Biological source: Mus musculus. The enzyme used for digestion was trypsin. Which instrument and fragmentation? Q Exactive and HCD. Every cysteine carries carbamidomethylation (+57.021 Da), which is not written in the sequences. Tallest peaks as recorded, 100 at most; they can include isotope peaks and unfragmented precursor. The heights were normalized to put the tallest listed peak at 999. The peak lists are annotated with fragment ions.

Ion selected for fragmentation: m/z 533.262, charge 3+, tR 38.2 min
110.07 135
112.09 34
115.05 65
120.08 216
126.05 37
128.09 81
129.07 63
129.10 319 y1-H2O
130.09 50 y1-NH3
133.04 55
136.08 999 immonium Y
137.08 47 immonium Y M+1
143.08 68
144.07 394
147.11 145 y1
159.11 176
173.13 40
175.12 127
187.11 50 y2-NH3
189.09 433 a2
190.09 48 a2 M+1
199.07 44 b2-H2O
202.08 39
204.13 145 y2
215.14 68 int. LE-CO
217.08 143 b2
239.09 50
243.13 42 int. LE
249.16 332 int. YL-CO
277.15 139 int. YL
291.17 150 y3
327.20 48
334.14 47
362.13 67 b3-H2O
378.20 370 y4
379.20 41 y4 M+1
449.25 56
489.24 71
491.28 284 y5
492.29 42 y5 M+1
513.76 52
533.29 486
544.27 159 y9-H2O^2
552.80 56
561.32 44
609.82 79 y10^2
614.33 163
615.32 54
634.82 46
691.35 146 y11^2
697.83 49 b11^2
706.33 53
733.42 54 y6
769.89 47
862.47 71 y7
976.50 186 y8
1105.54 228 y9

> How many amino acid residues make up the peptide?
Residue count: 13.

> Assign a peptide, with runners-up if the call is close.
- DTYLENEK(+114.04)LSSGK (confidence 99%)

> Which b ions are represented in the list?
b2 and b11.

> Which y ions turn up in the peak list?
y1, y2, y3, y4, y5, y6, y7, y8, y9, y10 and y11.